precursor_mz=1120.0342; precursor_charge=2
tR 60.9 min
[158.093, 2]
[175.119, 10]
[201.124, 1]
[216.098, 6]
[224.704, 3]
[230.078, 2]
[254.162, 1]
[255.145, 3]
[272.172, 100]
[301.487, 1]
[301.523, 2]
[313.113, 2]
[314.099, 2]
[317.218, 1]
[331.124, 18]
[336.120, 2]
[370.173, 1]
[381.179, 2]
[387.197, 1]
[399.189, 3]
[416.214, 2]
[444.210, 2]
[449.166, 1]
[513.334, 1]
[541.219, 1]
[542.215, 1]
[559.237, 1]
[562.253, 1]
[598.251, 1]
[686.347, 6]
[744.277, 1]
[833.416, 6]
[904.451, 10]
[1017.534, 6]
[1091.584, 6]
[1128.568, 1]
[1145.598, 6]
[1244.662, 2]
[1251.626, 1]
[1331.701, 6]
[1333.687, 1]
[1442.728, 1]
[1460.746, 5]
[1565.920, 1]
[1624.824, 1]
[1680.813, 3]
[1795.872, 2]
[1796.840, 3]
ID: TNDIDGYESVQIAFGEIDPR, high, 99%
Molecular formula: C97H147N25O36 | Monoisotopic mass: 2238.0441 Da | Bond coverage: 15 of 19 | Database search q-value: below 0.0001 | Residues the ladder does not order: T1-N2, G6-Y7, G15-I17
Fragment ions:
[158.093, 2] "y1-17"
[175.119, 10] "y1"
[201.124, 1] "?"
[216.098, 6] "b2"
[224.704, 3] "?"
[230.078, 2] "internal ND"
[254.162, 1] "y2-18"
[255.145, 3] "y2-17"
[272.172, 100] "y2"
[301.487, 1] "?"
[301.523, 2] "?"
[313.113, 2] "b3-18"
[314.099, 2] "b3-17"
[317.218, 1] "?"
[331.124, 18] "b3"
[336.120, 2] "internal DGY"
[370.173, 1] "y3-17"
[381.179, 2] "?"
[387.197, 1] "y3"
[399.189, 3] "?"
[416.214, 2] "a4"
[444.210, 2] "b4"
[449.166, 1] "?"
[513.334, 1] "?"
[541.219, 1] "b5-18"
[542.215, 1] "b5-17"
[559.237, 1] "b5"
[562.253, 1] "?"
[598.251, 1] "b6-18"
[686.347, 6] "y6"
[744.277, 1] "?"
[833.416, 6] "y7"
[904.451, 10] "y8"
[1017.534, 6] "y9"
[1091.584, 6] "?"
[1128.568, 1] "y10-17"
[1145.598, 6] "y10"
[1244.662, 2] "y11"
[1251.626, 1] "?"
[1331.701, 6] "y12"
[1333.687, 1] "?"
[1442.728, 1] "y13-18"
[1460.746, 5] "y13"
[1565.920, 1] "?"
[1624.824, 1] "?"
[1680.813, 3] "y15"
[1795.872, 2] "?"
[1796.840, 3] "?"

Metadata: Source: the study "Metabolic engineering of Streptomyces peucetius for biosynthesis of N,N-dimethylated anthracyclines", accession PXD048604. The sample material stems from Streptomyces peucetius subsp. caesius. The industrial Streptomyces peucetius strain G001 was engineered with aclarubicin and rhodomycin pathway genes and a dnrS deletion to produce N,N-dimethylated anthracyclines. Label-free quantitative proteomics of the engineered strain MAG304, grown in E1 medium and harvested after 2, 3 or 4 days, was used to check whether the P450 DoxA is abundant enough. Enzyme: trypsin. Instrument = Q Exactive HF; fragmentation = HCD.